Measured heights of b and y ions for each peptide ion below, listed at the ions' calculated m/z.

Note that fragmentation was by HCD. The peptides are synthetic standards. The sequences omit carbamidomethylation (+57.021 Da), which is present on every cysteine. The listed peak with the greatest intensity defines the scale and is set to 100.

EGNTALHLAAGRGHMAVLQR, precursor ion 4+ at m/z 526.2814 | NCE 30
175.119 11 y_1+
187.071 2 b_2+
301.114 2 b_3+
303.178 8 y_2+
359.207 2 y_6++
416.262 25 y_3+
460.594 8 y_13+++
489.754 7 b_10++
506.281 96 y_14+++
515.330 35 y_4+
543.975 62 y_15+++
562.809 12 y_10++
567.654 92 y_16+++
586.367 24 y_5+
598.327 48 y_11++
601.337 53 y_17+++
633.846 100 y_12++
639.351 21 y_18+++
658.359 28 y_19+++
690.388 95 y_13++
717.408 6 y_6+
758.918 25 y_14++
815.460 8 y_15++
850.978 6 y_16++
978.500 2 b_10+

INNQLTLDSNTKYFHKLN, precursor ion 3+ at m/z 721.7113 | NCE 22
133.061 2 y_1+
228.134 47 b_2+
246.145 2 y_2+
342.177 12 b_3+
374.240 4 y_3+
470.236 22 b_4+
511.299 2 y_4+
583.320 14 b_5+
626.328 16 y_10++
658.367 2 y_5+
683.841 16 y_11++
740.383 24 y_12++
790.907 88 y_13++
821.430 4 y_6+
847.449 75 y_14++
895.447 4 b_15++
911.478 25 y_15++
912.479 6 b_8+
959.495 10 b_16++
968.500 100 y_16++
1025.521 41 y_17++

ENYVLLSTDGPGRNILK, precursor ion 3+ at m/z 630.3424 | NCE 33
147.113 29 y_1+
187.144 2 y_3++
244.093 43 b_2+
260.197 22 y_2+
399.253 3 y_7++
407.156 22 b_3+
427.764 38 y_8++
485.277 5 y_9++
487.324 1 y_4+
506.225 3 b_4+
535.801 15 y_10++
579.317 58 y_11++
619.309 2 b_5+
635.859 63 y_12++
692.401 100 y_13++
741.936 32 y_14++
797.499 11 y_7+
823.467 16 y_15++
854.521 45 y_8+
880.489 2 y_16++
969.548 8 y_9+
1070.595 9 y_10+
1157.627 21 y_11+
1270.711 6 y_12+
1383.795 2 y_13+

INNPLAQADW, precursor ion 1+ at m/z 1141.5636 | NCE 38
205.097 26 y_1+
228.134 100 b_2+
320.124 20 y_2+
342.177 66 b_3+
439.230 29 b_4+
552.314 4 b_5+
623.351 6 b_6+
751.410 2 b_7+

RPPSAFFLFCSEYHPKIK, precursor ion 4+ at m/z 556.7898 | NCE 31
147.113 18 y_1+
254.161 4 b_2+
260.197 14 y_2+
328.679 10 b_6++
388.292 4 y_3+
393.237 2 y_6++
402.214 16 b_7++
436.885 5 y_10+++
438.246 7 b_4+
457.758 2 y_7++
458.756 14 b_8++
474.580 2 y_11+++
485.345 56 y_4+
501.274 15 y_8++
509.283 66 b_5+
532.290 3 b_9++
581.290 54 y_9++
622.404 11 y_5+
654.824 79 y_10++
655.821 31 b_11++
656.352 100 b_6+
711.366 34 y_11++
784.900 14 y_12++
803.420 62 b_7+
914.509 6 y_7+
916.504 16 b_8+
1001.541 29 y_8+
1063.572 2 b_9+
1161.572 13 y_9+
1308.641 4 y_10+
1310.635 1 b_11+

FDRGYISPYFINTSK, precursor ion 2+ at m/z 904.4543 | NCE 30
147.113 27 y_1+
234.145 62 y_2+
335.193 54 y_3+
419.204 18 b_3+
449.235 80 y_4+
468.732 16 b_8++
550.264 21 b_9++
562.320 36 y_5+
623.798 39 b_10++
639.289 10 b_5+
680.340 13 b_11++
709.388 28 y_6+
737.362 8 b_12++
752.373 50 b_6+
773.407 66 y_13++
787.886 18 b_13++
839.405 62 b_7+
872.451 8 y_7+
969.504 35 y_8+
1056.536 36 y_9+
1099.521 81 b_9+
1169.620 9 y_10+
1246.589 100 b_10+
1332.683 18 y_11+
1359.673 70 b_11+
1389.705 11 y_12+
1473.716 34 b_12+
1574.764 14 b_13+
1661.796 7 b_14+

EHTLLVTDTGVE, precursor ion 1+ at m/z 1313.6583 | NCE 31
267.109 37 b_2+
368.156 53 b_3+
405.198 3 y_4+
481.241 60 b_4+
594.325 100 b_5+
621.273 3 y_6+
693.393 73 b_6+
720.341 4 y_7+
794.441 12 b_7+
833.425 3 y_8+
909.468 19 b_8+
1010.515 12 b_9+
1067.537 13 b_10+
1166.605 15 b_11+
1184.616 2 y_11+

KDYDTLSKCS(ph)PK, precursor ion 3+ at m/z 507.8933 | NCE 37
147.113 40 y_1+
244.129 21 b_2+
244.166 100 y_2+
393.664 7 y_6++
407.193 16 b_3+
411.164 9 y_3+
500.730 11 y_8++
522.219 33 b_4+
558.244 7 y_9++
571.195 21 y_4+
623.267 37 b_5+
697.289 5 y_11++
736.351 7 b_6+
786.322 58 y_6+
823.383 4 b_7+
899.406 11 y_7+
1000.453 5 y_8+
1115.480 9 y_9+

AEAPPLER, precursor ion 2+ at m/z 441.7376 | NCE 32
175.119 13 y_1+
201.087 84 b_2+
257.653 14 y_4++
272.124 9 b_3+
304.162 3 y_2+
306.179 100 y_5++
341.698 2 y_6++
417.246 5 y_3+
514.298 95 y_4+
611.351 99 y_5+
682.388 73 y_6+
811.431 3 y_7+

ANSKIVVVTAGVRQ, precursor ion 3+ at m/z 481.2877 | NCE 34
147.076 6 y_1+
186.087 7 b_2+
265.656 3 y_5++
273.119 3 b_3+
303.178 6 y_2+
316.180 2 y_6++
401.214 5 b_4+
402.246 16 y_3+
456.779 2 b_9++
459.267 100 y_4+
514.298 19 b_5+
530.305 75 y_5+
585.372 6 y_11++
613.367 47 b_6+
631.352 99 y_6+
712.435 51 b_7+
730.421 18 y_7+
811.504 9 b_8+
829.489 3 y_8+
928.557 1 y_9+